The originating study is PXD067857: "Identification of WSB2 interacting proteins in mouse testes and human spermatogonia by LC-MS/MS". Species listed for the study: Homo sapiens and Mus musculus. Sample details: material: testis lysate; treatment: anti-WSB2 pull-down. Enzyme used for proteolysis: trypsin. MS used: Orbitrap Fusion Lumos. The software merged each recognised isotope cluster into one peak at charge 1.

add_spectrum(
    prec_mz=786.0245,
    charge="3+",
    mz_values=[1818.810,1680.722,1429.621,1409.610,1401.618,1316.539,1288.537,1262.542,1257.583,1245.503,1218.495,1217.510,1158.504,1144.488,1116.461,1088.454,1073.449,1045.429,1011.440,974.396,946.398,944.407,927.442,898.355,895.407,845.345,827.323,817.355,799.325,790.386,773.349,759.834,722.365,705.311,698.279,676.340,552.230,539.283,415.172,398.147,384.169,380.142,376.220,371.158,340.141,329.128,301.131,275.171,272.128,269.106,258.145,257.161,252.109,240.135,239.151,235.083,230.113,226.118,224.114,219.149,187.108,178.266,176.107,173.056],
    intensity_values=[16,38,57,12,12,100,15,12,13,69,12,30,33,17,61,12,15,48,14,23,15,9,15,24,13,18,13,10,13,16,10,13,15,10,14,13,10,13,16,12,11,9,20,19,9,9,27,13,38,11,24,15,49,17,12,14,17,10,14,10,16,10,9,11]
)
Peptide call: GDVFT(-18.01)C(+57.02)SVMHEALHNHYTQK (outside chance, 30%); alternatively GDVFTC(+57.02)S(-18.01)VMHEALHNHYTQK (outside chance, 30%); alternatively GDVFTC(+57.02)SVMHE(-18.01)ALHNHYTQK (outside chance, 25%)
Fragment matches for the leading candidate:
b2: 173.056
y2-H2O: 257.161
y2-NH3: 258.145
b3: 272.128
y2: 275.171
y3: 376.220
int MHE-H2O: 380.142
int MHE: 398.147
int NHY: 415.172
y4: 539.283
int HNHY: 552.230
y5: 676.340
y6: 790.386
y7: 927.442
b10: 1116.461
a11: 1217.510
b11: 1245.503
a12: 1288.537
b12: 1316.539
b13: 1429.621
b15: 1680.722